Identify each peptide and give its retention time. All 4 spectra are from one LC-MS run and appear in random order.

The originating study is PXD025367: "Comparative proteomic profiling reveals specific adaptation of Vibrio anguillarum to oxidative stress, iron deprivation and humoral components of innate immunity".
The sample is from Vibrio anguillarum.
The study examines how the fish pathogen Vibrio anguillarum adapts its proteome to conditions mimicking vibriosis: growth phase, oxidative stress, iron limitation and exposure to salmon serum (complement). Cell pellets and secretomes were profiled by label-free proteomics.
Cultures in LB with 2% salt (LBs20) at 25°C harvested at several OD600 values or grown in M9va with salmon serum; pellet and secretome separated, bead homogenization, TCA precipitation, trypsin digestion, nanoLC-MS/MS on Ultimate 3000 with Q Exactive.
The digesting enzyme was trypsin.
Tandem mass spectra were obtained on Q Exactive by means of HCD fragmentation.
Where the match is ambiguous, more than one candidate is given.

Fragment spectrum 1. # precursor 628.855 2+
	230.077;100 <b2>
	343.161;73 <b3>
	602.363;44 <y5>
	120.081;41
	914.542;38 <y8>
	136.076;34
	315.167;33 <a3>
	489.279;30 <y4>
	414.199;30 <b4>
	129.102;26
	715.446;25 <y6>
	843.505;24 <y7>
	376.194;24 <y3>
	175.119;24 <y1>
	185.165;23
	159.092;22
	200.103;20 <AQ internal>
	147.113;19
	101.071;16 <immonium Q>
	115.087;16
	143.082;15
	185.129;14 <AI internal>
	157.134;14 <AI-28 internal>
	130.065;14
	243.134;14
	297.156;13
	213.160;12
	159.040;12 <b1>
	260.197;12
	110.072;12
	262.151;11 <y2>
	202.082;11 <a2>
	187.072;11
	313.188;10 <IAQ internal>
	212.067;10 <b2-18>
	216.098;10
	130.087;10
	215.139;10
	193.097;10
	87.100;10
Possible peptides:
1. (carb)-DAIAQILINSR 90%
RT: 55.5 min

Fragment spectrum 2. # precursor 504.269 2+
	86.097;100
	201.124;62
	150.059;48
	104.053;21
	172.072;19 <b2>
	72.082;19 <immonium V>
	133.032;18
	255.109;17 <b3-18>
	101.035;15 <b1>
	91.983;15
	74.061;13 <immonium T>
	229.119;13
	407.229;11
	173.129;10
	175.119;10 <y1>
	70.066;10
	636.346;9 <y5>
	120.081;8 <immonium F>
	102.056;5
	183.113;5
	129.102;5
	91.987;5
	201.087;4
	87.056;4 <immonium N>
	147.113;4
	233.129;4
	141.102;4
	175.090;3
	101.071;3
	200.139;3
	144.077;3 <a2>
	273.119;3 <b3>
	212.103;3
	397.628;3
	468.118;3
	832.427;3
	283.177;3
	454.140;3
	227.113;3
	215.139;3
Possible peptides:
1. (carb)-GATVTNFVR 85%
2. other 15%
RT: 27.2 min

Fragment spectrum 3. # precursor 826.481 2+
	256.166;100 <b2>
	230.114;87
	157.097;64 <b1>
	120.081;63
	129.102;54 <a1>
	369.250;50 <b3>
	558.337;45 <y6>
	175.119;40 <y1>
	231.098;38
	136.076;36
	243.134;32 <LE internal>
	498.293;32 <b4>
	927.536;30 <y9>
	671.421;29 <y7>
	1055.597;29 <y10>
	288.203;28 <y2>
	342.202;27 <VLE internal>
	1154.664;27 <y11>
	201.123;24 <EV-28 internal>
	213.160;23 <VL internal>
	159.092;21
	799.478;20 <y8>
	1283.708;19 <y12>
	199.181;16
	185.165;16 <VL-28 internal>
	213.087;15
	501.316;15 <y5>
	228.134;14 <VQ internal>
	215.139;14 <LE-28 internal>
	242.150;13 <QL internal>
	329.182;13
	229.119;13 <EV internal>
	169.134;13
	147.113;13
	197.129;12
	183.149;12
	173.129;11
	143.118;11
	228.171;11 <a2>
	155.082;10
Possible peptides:
1. (carb)-LVLEVQQQLGGGVIR 90%
RT: 63.4 min

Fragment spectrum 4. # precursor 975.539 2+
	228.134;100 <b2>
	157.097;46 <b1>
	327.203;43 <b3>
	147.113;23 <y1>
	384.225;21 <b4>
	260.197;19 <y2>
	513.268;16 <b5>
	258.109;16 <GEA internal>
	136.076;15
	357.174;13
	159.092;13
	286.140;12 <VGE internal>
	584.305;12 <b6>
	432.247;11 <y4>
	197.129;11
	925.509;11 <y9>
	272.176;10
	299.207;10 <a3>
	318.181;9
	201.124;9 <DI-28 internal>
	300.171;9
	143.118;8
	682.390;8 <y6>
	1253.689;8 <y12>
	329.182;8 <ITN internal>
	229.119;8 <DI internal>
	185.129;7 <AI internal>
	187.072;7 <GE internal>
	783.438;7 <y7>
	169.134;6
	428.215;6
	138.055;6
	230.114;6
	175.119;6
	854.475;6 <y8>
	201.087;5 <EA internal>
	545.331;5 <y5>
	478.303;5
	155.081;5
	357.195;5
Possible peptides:
1. (carb)-LAVGEAITNIAATHIGDIK 90%
RT: 55.1 min